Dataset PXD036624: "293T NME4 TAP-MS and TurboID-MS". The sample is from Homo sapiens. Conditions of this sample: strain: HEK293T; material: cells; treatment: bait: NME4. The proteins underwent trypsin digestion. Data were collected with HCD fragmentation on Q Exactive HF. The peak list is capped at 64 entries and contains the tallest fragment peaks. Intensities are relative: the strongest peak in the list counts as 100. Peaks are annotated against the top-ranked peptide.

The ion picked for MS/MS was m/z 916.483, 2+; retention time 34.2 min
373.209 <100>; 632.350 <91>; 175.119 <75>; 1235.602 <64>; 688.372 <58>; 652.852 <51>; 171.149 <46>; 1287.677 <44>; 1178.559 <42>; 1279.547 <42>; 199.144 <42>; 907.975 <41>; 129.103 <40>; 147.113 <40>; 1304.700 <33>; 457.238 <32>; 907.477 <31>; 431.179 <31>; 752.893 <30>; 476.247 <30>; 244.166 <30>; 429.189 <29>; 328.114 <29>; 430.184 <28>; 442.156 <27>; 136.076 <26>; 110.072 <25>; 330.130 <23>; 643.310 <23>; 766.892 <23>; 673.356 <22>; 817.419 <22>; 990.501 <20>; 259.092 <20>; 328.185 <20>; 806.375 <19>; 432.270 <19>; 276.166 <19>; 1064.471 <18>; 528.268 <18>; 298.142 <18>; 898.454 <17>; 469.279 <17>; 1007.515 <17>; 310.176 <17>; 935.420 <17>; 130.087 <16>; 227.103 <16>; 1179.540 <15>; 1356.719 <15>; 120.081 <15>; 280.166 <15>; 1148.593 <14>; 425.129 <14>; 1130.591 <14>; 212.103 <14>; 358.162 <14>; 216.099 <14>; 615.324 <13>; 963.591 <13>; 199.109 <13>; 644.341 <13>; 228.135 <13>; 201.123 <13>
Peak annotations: 175.119 = y1 +R | 432.270 = y3 +TR | 632.350 = y5 +AE | 1304.700 = y11 | 652.852 = y11 2+ | 688.372 = y12 2+ +A | 752.893 = y13 2+ +E | 817.419 = y14 2+ +E | 199.144 = b2 +VV | 328.185 = b3 +E | 528.268 = b5 +EA | 615.324 = y5-NH3 | 990.501 = y8-NH3 | 1287.677 = y11-NH3 | 644.341 = y11-NH3 2+ | 310.176 = b3-H2O | 171.149 = a2 | 907.477 = parent-H2O 2+ | 907.975 = parent-NH3 2+ | 201.123 = SI internal | 259.092 = EE internal | 298.142 = EAP internal | 330.130 = EEA internal | 358.162 = VEE internal | 673.356 = PSIFLD internal | 120.081 = imm F
ID: VVEEAPSIFLDAETRR
Chance of being right: 99%
Mods: none
Molecular formula: C80H130N22O27
Calculated mass: 1830.9476 Da
Bond coverage: 7 of 15
Source protein: Propionyl-CoA carboxylase alpha chain, mitochondrial (PCCA, P05165)
Location: 299-314
Residues whose order the peaks leave open: P6-D11, A12-E13, T14-R15